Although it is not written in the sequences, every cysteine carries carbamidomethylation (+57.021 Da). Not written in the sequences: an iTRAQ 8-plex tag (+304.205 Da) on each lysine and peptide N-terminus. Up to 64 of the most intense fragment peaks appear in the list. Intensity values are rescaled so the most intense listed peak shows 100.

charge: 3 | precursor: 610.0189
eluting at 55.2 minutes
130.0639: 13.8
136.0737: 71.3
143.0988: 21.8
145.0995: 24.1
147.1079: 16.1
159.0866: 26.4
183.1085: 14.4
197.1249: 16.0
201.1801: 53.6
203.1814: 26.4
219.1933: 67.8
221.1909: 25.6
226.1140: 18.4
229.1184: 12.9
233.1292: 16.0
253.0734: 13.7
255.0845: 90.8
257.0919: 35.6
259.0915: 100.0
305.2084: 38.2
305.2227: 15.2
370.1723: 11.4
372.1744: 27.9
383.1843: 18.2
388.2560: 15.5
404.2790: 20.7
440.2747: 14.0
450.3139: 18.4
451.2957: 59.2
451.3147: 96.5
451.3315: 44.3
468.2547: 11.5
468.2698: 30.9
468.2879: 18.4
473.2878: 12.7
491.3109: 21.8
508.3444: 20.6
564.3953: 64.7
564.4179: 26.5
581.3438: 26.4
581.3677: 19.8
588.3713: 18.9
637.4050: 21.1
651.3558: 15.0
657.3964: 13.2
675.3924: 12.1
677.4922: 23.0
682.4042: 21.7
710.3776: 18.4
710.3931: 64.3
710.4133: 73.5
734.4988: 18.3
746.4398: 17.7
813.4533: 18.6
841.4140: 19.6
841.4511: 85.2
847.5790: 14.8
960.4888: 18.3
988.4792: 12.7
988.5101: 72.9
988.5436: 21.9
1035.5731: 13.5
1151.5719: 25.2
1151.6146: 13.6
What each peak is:
- 136.0737: imm. Y
- 440.2747: a1
- 451.3147: y1
- 468.2698: b1
- 564.3953: y2
- 581.3677: b2
- 677.4922: y3
- 682.4042: a3
- 710.3931: b3
- 841.4511: b4
- 988.5101: b5
- 1151.5719: b6
Suggested sequence: YLEMFYILK - almost certain
Monoisotopic mass: 1827.0466 Da
Mass error: -6.4 ppm
Bond coverage: 8 of 8
Order not shown by the fragments: none

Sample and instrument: The sample analysed here came from Arachis hypogaea. Experimental condition: run type: fraction series; material: shell; extract: high-pH reversed-phase peptide fraction; itraq channels: mixed treatment conditions. The digestion used trypsin. Acquisition instrument: TripleTOF 5600.